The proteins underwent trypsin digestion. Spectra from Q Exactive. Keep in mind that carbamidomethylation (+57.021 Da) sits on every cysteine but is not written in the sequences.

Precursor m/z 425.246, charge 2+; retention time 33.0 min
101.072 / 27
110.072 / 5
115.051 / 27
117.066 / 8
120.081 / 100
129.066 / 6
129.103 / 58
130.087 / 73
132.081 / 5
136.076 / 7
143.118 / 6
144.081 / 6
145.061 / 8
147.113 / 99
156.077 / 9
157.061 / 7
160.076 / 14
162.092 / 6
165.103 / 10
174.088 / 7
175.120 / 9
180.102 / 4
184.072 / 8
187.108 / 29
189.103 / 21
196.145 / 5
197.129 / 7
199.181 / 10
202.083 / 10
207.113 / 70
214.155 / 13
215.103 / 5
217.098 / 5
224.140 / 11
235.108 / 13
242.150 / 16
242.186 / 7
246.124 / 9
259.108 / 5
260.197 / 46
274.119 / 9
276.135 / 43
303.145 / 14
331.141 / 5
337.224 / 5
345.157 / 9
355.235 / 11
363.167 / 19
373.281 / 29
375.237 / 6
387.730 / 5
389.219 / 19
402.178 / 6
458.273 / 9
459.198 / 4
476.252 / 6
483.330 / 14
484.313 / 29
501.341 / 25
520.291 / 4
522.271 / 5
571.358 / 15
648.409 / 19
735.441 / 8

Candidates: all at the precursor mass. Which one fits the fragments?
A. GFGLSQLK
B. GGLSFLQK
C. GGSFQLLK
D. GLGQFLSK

GGSFQLLK, candidate C. The counts of b and y ions that match are 2 for A, 3 for B, 8 for C and 1 for D.

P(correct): 99%
Peak assignments: 120.081 [immonium F], 147.113 [y1], 130.087 [y1-NH3], 207.113 [int(SF-CO)], 129.103 [y1-H2O], 260.197 [y2], 276.135 [int(FQ)], 484.313 [y4-NH3], 373.281 [y3], 101.072 [immonium Q], 115.051 [b2], 501.341 [y4], 363.167 [int(SFQ)], 389.219 [int(FQL)], 648.409 [y5], 242.150 [int(QL)], 483.330 [y4-H2O], 235.108 [int(SF)], 214.155 [int(QL-CO)], 355.235 [int(QLL)], 202.083 [b3], 345.157 [int(SFQ-H2O)], 117.066 [int(GS-CO)], 145.061 [int(GS)], 184.072 [b3-H2O], 735.441 [y6], 174.088 [a3], 242.186 [y2-H2O], 476.252 [int(SFQL)], 331.141 [b4-H2O], 217.098 [int(SF-H2O)], 387.730 [y7-H2O^2], 459.198 [b5-H2O]